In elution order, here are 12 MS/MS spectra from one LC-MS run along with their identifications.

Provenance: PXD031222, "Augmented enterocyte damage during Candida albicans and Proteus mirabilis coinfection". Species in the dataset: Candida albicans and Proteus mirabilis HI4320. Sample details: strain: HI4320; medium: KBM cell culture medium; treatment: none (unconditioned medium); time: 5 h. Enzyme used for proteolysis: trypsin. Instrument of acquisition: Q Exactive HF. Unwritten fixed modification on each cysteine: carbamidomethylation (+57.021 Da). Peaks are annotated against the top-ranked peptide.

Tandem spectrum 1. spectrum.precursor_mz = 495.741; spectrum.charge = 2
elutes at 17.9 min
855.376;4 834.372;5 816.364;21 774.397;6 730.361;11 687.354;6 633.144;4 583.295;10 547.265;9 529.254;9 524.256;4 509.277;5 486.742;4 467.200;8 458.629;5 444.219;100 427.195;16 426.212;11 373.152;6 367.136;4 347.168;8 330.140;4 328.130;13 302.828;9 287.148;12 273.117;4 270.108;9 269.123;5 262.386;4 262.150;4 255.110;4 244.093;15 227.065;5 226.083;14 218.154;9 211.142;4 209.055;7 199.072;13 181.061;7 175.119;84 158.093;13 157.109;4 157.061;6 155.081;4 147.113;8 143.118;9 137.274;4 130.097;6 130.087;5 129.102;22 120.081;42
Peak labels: 175.119 is y1 | 347.168 is y3 | 444.219 is y4 | 244.093 is b2 | 547.265 is b4 | 816.364 is b7 | 157.109 is y1-H2O | 158.093 is y1-NH3 | 273.117 is y2-NH3 | 330.140 is y3-NH3 | 426.212 is y4-H2O | 427.195 is y4-NH3 | 583.295 is y5-NH3 | 730.361 is y6-NH3 | 226.083 is b2-H2O | 227.065 is b2-NH3 | 373.152 is b3-H2O | 529.254 is b4-H2O | 155.081 is internal PG | 270.108 is internal PGD | 120.081 is immonium F
Leading candidate: ENFRPGDR (98%)
PTMs: none; Matched intensity: 66%; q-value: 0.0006; Source protein: Transcription termination/antitermination protein NusA (nusA, B4F2B8); Location: 171-178

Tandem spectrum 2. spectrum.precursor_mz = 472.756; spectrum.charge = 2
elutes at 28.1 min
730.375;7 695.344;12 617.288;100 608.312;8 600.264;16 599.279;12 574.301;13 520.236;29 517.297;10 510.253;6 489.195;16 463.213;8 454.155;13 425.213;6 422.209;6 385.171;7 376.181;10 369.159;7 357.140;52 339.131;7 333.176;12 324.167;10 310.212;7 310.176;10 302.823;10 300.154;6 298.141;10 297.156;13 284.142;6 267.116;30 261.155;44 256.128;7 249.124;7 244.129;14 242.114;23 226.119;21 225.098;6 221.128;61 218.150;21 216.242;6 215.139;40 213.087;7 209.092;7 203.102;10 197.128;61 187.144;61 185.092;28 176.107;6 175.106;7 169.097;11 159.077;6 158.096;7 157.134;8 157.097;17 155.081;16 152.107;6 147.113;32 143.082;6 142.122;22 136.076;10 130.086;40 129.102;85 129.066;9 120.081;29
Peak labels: 147.113 is y1 | 261.155 is y2 | 376.181 is y3 | 463.213 is y4 | 520.236 is y5 | 617.288 is y6 | 730.375 is y7 | 215.139 is b2 | 129.102 is y1-H2O | 130.086 is y1-NH3 | 244.129 is y2-NH3 | 599.279 is y6-H2O | 600.264 is y6-NH3 | 197.128 is b2-H2O | 310.212 is b3-H2O | 187.144 is a2 | 155.081 is internal PG | 242.114 is internal PGS | 357.140 is internal PGSD
Leading candidate: ITIPGSDNK (99%)
PTMs: none; Matched intensity: 55%; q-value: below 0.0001; Source protein: Outer membrane protein assembly factor BamA (yaeT, B4F262); Location: 598-606

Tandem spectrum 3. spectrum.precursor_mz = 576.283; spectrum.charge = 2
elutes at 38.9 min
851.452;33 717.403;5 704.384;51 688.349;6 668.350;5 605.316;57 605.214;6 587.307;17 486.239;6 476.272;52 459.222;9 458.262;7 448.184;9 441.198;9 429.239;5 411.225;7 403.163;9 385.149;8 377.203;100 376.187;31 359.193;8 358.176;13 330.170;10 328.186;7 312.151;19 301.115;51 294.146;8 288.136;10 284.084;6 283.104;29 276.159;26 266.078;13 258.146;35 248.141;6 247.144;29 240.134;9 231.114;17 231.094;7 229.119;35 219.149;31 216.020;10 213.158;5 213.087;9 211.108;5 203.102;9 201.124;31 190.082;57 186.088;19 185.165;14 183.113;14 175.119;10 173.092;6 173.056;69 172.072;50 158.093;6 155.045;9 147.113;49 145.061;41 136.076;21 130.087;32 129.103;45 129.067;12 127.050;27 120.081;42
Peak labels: 147.113 is y1 | 276.159 is y2 | 377.203 is y3 | 476.272 is y4 | 605.316 is y5 | 704.384 is y6 | 851.452 is y7 | 173.056 is b2 | 301.115 is b3 | 448.184 is b4 | 129.103 is y1-H2O | 130.087 is y1-NH3 | 258.146 is y2-H2O | 359.193 is y3-H2O | 458.262 is y4-H2O | 587.307 is y5-H2O | 155.045 is b2-H2O | 283.104 is b3-H2O | 145.061 is a2 | 158.093 is internal GQ-CO | 183.113 is internal VT-H2O | 186.088 is internal GQ | 201.124 is internal VT | 211.108 is internal VE-H2O | 219.149 is internal FV-CO | 229.119 is internal VE | 247.144 is internal FV | 328.186 is internal VEV | 358.176 is internal FVE-H2O | 376.187 is internal FVE | 120.081 is immonium F
Leading candidate: DGQFVEVTEK (99%)
PTMs: none; Matched intensity: 70%; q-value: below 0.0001; Source protein: Alkyl hydroperoxide reductase C (ahpC, B4ETU3); Location: 18-27

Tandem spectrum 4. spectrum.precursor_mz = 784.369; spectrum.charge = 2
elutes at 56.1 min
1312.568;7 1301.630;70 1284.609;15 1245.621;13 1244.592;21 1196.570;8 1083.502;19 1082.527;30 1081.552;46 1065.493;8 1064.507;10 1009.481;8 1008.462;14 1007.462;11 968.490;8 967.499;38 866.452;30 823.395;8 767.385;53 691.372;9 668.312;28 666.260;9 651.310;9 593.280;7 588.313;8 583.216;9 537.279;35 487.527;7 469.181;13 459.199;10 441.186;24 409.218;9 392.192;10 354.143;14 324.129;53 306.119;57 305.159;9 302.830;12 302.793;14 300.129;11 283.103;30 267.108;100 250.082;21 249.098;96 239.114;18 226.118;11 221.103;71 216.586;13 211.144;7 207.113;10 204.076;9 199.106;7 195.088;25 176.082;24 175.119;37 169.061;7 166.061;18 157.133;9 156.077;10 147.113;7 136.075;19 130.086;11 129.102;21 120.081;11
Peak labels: 175.119 is y1 | 409.218 is y3 | 537.279 is y5 | 668.312 is y6 | 767.385 is y7 | 866.452 is y8 | 967.499 is y9 | 1081.552 is y10 | 1301.630 is y12 | 267.108 is b2 | 324.129 is b3 | 305.159 is y2-NH3 | 392.192 is y3-NH3 | 1064.507 is y10-NH3 | 1284.609 is y12-NH3 | 249.098 is b2-H2O | 306.119 is b3-H2O | 469.181 is b4-H2O | 239.114 is a2 | 195.088 is internal HG | 120.081 is immonium F | 136.075 is immonium Y
Leading candidate: EHGYNTVVMGASFR (99%)
PTMs: none; Matched intensity: 57%; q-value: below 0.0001; Source protein: Transaldolase (tal, B4F2V2); Location: 215-228

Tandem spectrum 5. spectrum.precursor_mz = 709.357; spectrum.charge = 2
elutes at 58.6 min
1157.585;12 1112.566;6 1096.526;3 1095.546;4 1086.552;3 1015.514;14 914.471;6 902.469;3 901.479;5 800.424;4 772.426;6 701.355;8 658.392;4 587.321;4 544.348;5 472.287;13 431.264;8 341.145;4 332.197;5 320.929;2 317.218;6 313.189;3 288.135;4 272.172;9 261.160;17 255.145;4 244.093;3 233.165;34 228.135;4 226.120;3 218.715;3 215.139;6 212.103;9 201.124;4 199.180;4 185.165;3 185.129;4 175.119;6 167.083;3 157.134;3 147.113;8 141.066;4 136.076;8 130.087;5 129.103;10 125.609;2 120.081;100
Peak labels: 147.113 is y1 | 317.218 is y3 | 431.264 is y4 | 544.348 is y5 | 658.392 is y6 | 772.426 is y7 | 901.479 is y8 | 1015.514 is y9 | 1112.566 is y10 | 129.103 is y1-H2O | 130.087 is y1-NH3 | 1095.546 is y10-NH3 | 141.066 is b2-H2O | 288.135 is b3-H2O | 212.103 is internal PN | 228.135 is internal NL | 244.093 is internal NE | 341.145 is internal PNE | 120.081 is immonium F
Leading candidate: GTFPNENNLNGLK (99%)
PTMs: none; Matched intensity: 54%; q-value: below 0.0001; Source protein: Phosphoglucosamine mutase (glmM, B4F2B5); Location: 164-176
Looks chimeric with: FIAATNVNDTVPR, 2+, precursor 709.37. Ions: 175.119 is y1 | 261.160 is b2 | 272.172 is y2 | 332.197 is b3 | 472.287 is y4 | 701.355 is y6 | 800.424 is y7 | 914.471 is y8 | 1086.552 is y10

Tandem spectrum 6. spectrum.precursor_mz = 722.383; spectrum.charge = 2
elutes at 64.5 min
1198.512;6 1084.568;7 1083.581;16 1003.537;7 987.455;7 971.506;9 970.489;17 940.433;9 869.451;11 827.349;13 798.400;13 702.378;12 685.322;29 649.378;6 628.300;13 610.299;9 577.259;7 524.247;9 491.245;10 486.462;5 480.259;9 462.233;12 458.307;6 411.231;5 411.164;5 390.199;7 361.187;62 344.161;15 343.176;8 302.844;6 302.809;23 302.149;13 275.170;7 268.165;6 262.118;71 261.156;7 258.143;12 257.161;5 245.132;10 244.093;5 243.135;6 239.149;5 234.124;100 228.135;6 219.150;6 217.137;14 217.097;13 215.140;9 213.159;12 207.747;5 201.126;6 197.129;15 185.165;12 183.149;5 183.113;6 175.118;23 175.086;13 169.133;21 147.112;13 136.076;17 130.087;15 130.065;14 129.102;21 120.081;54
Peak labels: 147.112 is y1 | 275.170 is y2 | 390.199 is y3 | 491.245 is y4 | 628.300 is y5 | 685.322 is y6 | 798.400 is y7 | 869.451 is y8 | 970.489 is y9 | 1083.581 is y10 | 262.118 is b2 | 361.187 is b3 | 129.102 is y1-H2O | 130.087 is y1-NH3 | 257.161 is y2-H2O | 258.143 is y2-NH3 | 610.299 is y5-H2O | 343.176 is b3-H2O | 344.161 is b3-NH3 | 234.124 is a2 | 185.165 is internal VL-CO | 197.129 is internal LT-H2O | 213.159 is internal VL | 215.140 is internal LT | 244.093 is internal DQ | 411.164 is internal GHTD | 120.081 is immonium F
Leading candidate: NFVLTALGHTDQK (99%)
PTMs: none; Matched intensity: 62%; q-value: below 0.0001

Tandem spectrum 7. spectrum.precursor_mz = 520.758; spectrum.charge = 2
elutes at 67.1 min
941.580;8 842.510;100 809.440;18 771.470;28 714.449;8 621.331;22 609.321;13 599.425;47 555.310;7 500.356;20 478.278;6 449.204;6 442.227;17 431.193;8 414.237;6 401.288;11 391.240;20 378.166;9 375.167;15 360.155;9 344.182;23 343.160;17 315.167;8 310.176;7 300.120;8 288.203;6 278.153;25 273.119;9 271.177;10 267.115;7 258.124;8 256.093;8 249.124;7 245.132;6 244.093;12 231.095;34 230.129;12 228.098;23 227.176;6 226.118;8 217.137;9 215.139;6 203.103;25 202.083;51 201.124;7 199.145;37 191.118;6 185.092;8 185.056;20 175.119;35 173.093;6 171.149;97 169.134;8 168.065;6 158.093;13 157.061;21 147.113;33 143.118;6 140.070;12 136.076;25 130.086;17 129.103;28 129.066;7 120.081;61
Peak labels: 147.113 is y1 | 278.153 is y2 | 391.240 is y3 | 621.331 is y5 | 202.083 is b2 | 273.119 is b3 | 129.103 is y1-H2O | 130.086 is y1-NH3 | 185.056 is b2-NH3 | 256.093 is b3-NH3 | 344.182 is internal TEL | 360.155 is internal FTE-H2O | 378.166 is internal FTE | 449.204 is internal AFTE | 120.081 is immonium F
Leading candidate: SNAFTELMK (99%)
PTMs: none; Matched intensity: 29%; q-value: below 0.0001; Source protein: Nitroreductase domain-containing protein (PMI0048, B4F2Y4); Location: 2-10
Looks chimeric with: VVAGDVVIIR, 2+, precursor 520.83. Ions: 175.119 is y1 | 199.145 is b2 | 288.203 is y2 | 401.288 is y3 | 442.227 is b5 | 500.356 is y4 | 599.425 is y5 | 714.449 is y6 | 771.470 is y7 | 842.510 is y8 | 941.580 is y9

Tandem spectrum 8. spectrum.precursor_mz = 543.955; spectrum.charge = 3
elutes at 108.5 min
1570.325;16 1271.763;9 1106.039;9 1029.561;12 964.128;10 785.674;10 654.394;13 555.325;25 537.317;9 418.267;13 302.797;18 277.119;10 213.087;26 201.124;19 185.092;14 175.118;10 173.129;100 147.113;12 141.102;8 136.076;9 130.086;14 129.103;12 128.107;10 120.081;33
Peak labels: 147.113 is y1 | 418.267 is y4 | 555.325 is y5 | 654.394 is y6 | 201.124 is b2 | 129.103 is y1-H2O | 130.086 is y1-NH3 | 537.317 is y5-H2O | 173.129 is a2 | 185.092 is internal PD-CO | 213.087 is internal PD | 277.119 is internal FE | 120.081 is immonium F
Leading candidate: SLPDSTFEVVHSLAK (90%)
PTMs: none; Matched intensity: 72%; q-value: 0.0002; Source protein: Aspartate--ammonia ligase (asnA, B4F0D5); Location: 61-75

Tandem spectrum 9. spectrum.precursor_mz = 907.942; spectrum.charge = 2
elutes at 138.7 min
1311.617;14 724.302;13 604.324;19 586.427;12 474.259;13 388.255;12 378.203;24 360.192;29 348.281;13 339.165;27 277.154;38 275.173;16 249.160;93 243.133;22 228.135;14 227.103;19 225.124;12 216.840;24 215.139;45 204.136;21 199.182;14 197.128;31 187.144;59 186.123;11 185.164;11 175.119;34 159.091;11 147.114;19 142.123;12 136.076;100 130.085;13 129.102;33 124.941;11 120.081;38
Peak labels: 147.114 is y1 | 204.136 is y2 | 275.173 is y3 | 388.255 is y4 | 604.324 is y6 | 277.154 is b2 | 378.203 is b3 | 129.102 is y1-H2O | 130.085 is y1-NH3 | 186.123 is y2-H2O | 360.192 is b3-H2O | 249.160 is a2 | 187.144 is internal IT-CO | 197.128 is internal IT-H2O | 215.139 is internal IT | 225.124 is internal IE-H2O | 243.133 is internal IE | 136.076 is immonium Y
Leading candidate: YITIEDSEM[Oxidation]LSELAGK (90%)
PTMs: oxidation on M9; Matched intensity: 68%; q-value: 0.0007; Source protein: Fumarate and nitrate reduction regulatory protein (fnr, B4ETT3); Location: 230-245

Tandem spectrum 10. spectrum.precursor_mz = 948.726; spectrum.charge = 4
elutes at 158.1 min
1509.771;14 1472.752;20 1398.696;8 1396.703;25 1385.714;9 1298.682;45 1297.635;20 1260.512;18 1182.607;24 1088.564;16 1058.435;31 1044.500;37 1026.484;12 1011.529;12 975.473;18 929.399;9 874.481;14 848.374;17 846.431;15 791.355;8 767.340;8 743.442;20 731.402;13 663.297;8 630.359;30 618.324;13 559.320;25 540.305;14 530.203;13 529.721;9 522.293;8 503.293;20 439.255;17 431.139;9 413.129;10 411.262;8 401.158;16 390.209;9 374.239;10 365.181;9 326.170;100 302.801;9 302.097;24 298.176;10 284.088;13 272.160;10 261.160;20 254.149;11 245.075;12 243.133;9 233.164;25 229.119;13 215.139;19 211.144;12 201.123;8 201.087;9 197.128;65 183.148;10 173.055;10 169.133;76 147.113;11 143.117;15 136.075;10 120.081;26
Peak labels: 147.113 is y1 | 374.239 is y3 | 559.320 is y5 | 630.359 is y6 | 743.442 is y7 | 874.481 is y8 | 1011.529 is y9 | 1182.607 is y11 | 1297.635 is y12 | 1396.703 is y13 | 1509.771 is y14 | 1472.752 is y28++ | 261.160 is b2 | 663.297 is b6 | 791.355 is b7 | 848.374 is b8 | 1044.500 is b10 | 1026.484 is b10-H2O | 233.164 is a2 | 254.149 is internal GPV | 272.160 is internal ITG | 326.170 is internal PVE | 431.139 is internal EGDE | 439.255 is internal PVEI | 522.293 is internal PVPVE | 540.305 is internal PVEIT | 120.081 is immonium F
Leading candidate: FLADTDQGPVPVEITGIEGDEVIVDGNHMLAGQNLK (90%)
PTMs: none; Matched intensity: 47%; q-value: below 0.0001; Source protein: Peptidyl-prolyl cis-trans isomerase (slyD, B4EYW7); Location: 96-131
Looks chimeric with: GEDRAEEAAEMAISSPLLEDIDLSGAR, 3+, precursor 949.12. Ions: 302.097 is b3 | 390.209 is y4 | 503.293 is y5 | 618.324 is y6 | 731.402 is y7 | 846.431 is y8 | 929.399 is b9 | 975.473 is y9 | 1058.435 is b10 | 1088.564 is y10 | 1260.512 is b12

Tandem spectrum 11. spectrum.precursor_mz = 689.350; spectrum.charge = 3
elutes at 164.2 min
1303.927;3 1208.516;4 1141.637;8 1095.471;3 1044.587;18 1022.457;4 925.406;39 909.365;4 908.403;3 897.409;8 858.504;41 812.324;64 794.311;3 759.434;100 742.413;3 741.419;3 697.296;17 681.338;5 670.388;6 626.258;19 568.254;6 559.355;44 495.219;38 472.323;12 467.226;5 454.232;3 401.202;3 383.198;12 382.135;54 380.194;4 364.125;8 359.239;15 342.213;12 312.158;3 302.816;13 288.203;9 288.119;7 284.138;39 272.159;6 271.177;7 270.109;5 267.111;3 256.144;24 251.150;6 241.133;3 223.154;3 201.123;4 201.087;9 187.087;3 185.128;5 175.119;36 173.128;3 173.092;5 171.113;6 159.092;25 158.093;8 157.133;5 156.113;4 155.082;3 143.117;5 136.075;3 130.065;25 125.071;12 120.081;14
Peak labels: 175.119 is y1 | 288.203 is y2 | 359.239 is y3 | 472.323 is y4 | 559.355 is y5 | 759.434 is y7 | 858.504 is y8 | 1044.587 is y9 | 1141.637 is y10 | 382.135 is b3 | 495.219 is b4 | 626.258 is b5 | 697.296 is b6 | 812.324 is b7 | 925.406 is b8 | 1022.457 is b9 | 158.093 is y1-NH3 | 271.177 is y2-NH3 | 342.213 is y3-NH3 | 670.388 is y6-H2O | 741.419 is y7-H2O | 742.413 is y7-NH3 | 364.125 is b3-H2O | 794.311 is b7-H2O | 467.226 is a4 | 897.409 is a8 | 143.117 is internal VA-CO | 157.133 is internal IA-CO | 171.113 is internal VA | 173.092 is internal AE-CO | 173.128 is internal SI-CO | 185.128 is internal IA | 201.087 is internal AE | 201.123 is internal SI | 223.154 is internal HL-CO | 251.150 is internal HL | 256.144 is internal PW-CO | 267.111 is internal EH | 270.109 is internal AES-H2O | 272.159 is internal SIA | 284.138 is internal PW | 288.119 is internal AES | 380.194 is internal EHL | 401.202 is internal AESI | 159.092 is immonium W
Leading candidate: DEHLMADLPWVAESIALR (99%)
PTMs: none; Matched intensity: 86%; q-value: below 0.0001; Source protein: Phosphoenolpyruvate carboxylase (ppc, B4F183); Location: 814-831

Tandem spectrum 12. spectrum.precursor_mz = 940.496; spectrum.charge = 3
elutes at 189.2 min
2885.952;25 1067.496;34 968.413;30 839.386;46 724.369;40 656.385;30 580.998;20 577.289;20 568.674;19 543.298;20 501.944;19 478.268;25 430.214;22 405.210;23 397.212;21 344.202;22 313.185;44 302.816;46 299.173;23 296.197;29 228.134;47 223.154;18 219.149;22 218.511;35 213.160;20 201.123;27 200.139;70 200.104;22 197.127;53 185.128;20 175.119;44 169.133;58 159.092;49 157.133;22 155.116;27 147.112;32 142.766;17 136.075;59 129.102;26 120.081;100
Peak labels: 175.119 is y1 | 405.210 is y3 | 577.289 is y5 | 724.369 is y6 | 839.386 is y7 | 968.413 is y8 | 1067.496 is y9 | 185.128 is b2 | 313.185 is b3 | 543.298 is b5 | 656.385 is b6 | 157.133 is a2 | 296.197 is internal VPV | 299.173 is internal VQA | 344.202 is internal MVI | 430.214 is internal AQMV | 120.081 is immonium F
Leading candidate: IAQMVIVPVVQAEFNIVEDFTATER (90%)
PTMs: none; Matched intensity: 43%; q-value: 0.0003; Source protein: Deoxyuridine 5'-triphosphate nucleotidohydrolase (dut, B4F0W6); Location: 116-140